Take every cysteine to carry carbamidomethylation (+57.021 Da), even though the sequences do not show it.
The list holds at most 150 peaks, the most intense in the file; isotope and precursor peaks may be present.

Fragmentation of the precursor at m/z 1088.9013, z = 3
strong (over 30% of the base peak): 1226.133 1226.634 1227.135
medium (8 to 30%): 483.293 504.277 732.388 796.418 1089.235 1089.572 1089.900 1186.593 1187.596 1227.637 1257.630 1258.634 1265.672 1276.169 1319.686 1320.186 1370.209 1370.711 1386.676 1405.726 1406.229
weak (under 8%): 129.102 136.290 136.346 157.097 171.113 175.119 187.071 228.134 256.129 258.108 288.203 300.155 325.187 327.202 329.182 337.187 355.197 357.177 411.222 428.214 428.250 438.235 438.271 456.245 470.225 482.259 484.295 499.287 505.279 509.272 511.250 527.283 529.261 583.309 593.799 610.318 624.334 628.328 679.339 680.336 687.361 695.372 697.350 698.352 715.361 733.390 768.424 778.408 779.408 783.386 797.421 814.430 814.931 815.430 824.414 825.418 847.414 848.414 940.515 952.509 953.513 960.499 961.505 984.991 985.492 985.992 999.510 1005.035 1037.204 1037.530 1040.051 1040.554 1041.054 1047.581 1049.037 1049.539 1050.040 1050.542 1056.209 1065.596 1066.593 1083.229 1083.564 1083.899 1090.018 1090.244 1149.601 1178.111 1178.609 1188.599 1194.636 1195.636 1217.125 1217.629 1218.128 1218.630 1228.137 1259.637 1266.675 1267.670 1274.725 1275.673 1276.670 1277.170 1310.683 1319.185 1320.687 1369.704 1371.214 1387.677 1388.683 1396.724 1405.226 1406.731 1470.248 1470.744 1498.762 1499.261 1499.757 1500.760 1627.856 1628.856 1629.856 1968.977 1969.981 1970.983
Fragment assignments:
175.119	y1+ +R
288.203	y2+ +L
504.277	y4+ +SE
732.388	y6+ +LD
847.414	y7+ +D
960.499	y8+ +L
1186.593	y10+ +PE
593.799	y10++
1257.630	y11+ +A
1386.676	y12+ +E
1627.856	y14+ +KL
1968.977	y17+ +PED
984.991	y17++
1049.037	y18++ +K
1226.133	y22++
1275.673	y23++ +V
1319.185	y24++ +S
1369.704	y25++ +T
1405.226	y26++ +A
157.097	b2+ +VG
327.202	b4+ +LG
456.245	b5+ +E
527.283	b6+ +A
628.328	b7+ +T
715.361	b8+ +S
814.430	b9+ +V
1040.051	b21++
1217.125	y22-H2O++
1217.629	y22-NH3++
1396.724	y26-NH3++
438.235	b5-H2O+
509.272	b6-H2O+
610.318	b7-H2O+
697.350	b8-H2O+
796.418	b9-H2O+
129.102	a2+
428.250	a5+
499.287	a6+
1083.229	precursor-NH3+++
171.113	GL internal
187.071	GE internal
228.134	GLG internal
256.129	PGT internal
258.108	GEA internal
300.155	LGE internal
337.187	KPE-H2O internal
355.197	KPE internal
357.177	GLGE internal
411.222	LEAP internal
470.225	KPED internal
483.293	PGTVK internal
583.309	PEDKL internal
484.295	PGTVK internal 13C
505.279	y4+ 13C
698.352	b8-H2O+ 13C
733.390	y6+ 13C
797.421	b9-H2O+ 13C
815.430	b9+ 13C
848.414	y7+ 13C
961.505	y8+ 13C
985.492	y17++ 13C
985.992	y17++ 13C2
1040.554	b21++ 13C
1041.054	b21++ 13C2
1049.539	y18++ 13C
1050.040	y18++ 13C2
1050.542	y18++ 13C3
1083.564	precursor-NH3+++ 13C
1083.899	precursor-NH3+++ 13C2
1187.596	y10+ 13C
1188.599	y10+ 13C2
1218.128	y22-NH3++ 13C
1218.630	y22-NH3++ 13C2
1226.634	y22++ 13C
1227.135	y22++ 13C2
1227.637	y22++ 13C3
1258.634	y11+ 13C
1259.637	y11+ 13C2
1276.169	y23++ 13C
1276.670	y23++ 13C2
1277.170	y23++ 13C3
1387.677	y12+ 13C
1388.683	y12+ 13C2
1628.856	y14+ 13C
1629.856	y14+ 13C2
1969.981	y17+ 13C
1970.983	y17+ 13C2
Sequence: VGLGEATSVPGTVKPEDKLEAPELDLDSELR (99%)
Modified residues: none | Backbone bonds with an ion: 19 of 30 | Source protein: Titin (TTN, Q8WZ42) | Location: 24928-24958 | Taxon: Homo sapiens | Precursor neutral mass: 3263.682 Da | Order not fixed by the main ion series: V1-G2, L3-G4, P10-V13, P15-D17, K18-L19, P22-E23, L26-D27, S28-E29

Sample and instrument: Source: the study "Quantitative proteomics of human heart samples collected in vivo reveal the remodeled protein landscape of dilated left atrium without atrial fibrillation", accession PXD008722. Sampled organism(s): Homo sapiens. Experimental condition: material: right atrium biopsy; clinical group: mitral valve regurgitation; fraction: 7. Enzyme: trypsin. The mass spectrometer used was Q Exactive, with HCD as the fragmentation method.